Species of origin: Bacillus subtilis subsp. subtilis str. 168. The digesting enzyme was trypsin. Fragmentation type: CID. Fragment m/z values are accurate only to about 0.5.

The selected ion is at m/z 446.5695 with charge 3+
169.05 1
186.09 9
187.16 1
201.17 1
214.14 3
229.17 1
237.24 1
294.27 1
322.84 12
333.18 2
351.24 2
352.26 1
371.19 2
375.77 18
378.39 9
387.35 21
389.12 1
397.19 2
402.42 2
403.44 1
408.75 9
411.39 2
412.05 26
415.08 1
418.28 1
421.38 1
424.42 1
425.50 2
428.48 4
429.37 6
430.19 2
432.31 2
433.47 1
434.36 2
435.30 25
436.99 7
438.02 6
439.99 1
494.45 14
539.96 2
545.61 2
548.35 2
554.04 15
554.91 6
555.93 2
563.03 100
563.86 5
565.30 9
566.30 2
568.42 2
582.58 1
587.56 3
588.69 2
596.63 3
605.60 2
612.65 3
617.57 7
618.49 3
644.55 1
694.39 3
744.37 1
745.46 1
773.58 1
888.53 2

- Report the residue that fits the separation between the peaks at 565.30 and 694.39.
  The gap comes to 129.09. The residue that fits is glutamate (E), residue mass 129.04.

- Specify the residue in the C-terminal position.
  K, that is, lysine.

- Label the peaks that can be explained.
  322.84 y_6^2+, 387.35 y_7^2+, 494.45 y_9^2+, 563.03 y_10^2+, 375.77 y_10^3+, 612.65 y_11^2+, 408.75 y_11^3+, 214.14 b_2, 351.24 b_3, 565.30 b_5, 694.39 b_6, 539.96 b_10^2+, 596.63 b_11^2+, 378.39 y_7-18^2+, 554.04 y_10-18^2+, 432.31 b_4-18, 186.09 a_2, 566.30 b_5 isotope

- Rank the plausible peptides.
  {"NVHVDEGGNRIK": "99%"}

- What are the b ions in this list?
  b2, b3, b5, b6, b10 and b11.

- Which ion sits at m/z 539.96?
  m/z 539.96, ion b_10^2+, the first 10 residues (NVHVDEGGNR), charge 2+.

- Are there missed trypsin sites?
  The sequence shows 1: after R10.